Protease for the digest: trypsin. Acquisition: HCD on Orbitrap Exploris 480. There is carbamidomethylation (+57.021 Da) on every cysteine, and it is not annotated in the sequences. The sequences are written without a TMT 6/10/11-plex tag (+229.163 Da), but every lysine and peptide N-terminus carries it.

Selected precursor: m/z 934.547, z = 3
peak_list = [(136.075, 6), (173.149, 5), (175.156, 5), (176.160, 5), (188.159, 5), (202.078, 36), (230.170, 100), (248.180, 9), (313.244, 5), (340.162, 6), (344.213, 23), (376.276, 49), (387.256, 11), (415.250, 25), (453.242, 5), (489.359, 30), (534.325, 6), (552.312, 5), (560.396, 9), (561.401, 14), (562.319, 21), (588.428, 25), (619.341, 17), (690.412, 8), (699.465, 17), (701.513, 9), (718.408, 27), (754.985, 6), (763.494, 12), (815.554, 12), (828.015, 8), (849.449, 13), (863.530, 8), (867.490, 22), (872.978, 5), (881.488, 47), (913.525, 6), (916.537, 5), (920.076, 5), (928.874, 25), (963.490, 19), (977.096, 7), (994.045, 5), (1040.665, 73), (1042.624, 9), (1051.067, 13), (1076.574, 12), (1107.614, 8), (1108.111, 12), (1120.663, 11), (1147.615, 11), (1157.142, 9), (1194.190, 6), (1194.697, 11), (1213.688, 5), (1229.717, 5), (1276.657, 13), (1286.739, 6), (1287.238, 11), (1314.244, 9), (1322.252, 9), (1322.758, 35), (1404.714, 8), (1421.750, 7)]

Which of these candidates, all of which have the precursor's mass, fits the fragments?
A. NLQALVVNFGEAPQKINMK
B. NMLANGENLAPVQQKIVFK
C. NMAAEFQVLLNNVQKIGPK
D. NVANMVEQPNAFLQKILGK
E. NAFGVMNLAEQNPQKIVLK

Best fit: E
b and y ion matches: 4 for A, 4 for B, 4 for C, 4 for D and 29 for E.

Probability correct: 99%
Ions assigned: [(376.276, "y1 +K"), (489.359, "y2 +L"), (588.428, "y3 +V"), (701.513, "y4 +I"), (699.465, "y8++"), (763.494, "y9++ +Q"), (828.015, "y10++ +E"), (863.530, "y11++ +A"), (920.076, "y12++ +L"), (977.096, "y13++ +N"), (1042.624, "y14++ +M"), (1120.663, "y16++ +GV"), (1194.190, "y17++ +F"), (1229.717, "y18++ +A"), (344.213, "b1 +N"), (415.250, "b2 +A"), (562.319, "b3 +F"), (619.341, "b4 +G"), (718.408, "b5 +V"), (849.449, "b6 +M"), (963.490, "b7 +N"), (1076.574, "b8 +L"), (1147.615, "b9 +A"), (1276.657, "b10 +E"), (1404.714, "b11 +Q"), (1051.067, "b15++"), (1107.614, "b16++ +I"), (1157.142, "b17++ +V"), (1213.688, "b18++ +L"), (754.985, "y9-NH3++"), (387.256, "a2"), (534.325, "a3"), (690.412, "a5"), (928.874, "prec-NH3+++"), (340.162, "internal QNP"), (230.170, "intact tag"), (1108.111, "b16++ isotope"), (1194.697, "y17++ isotope")]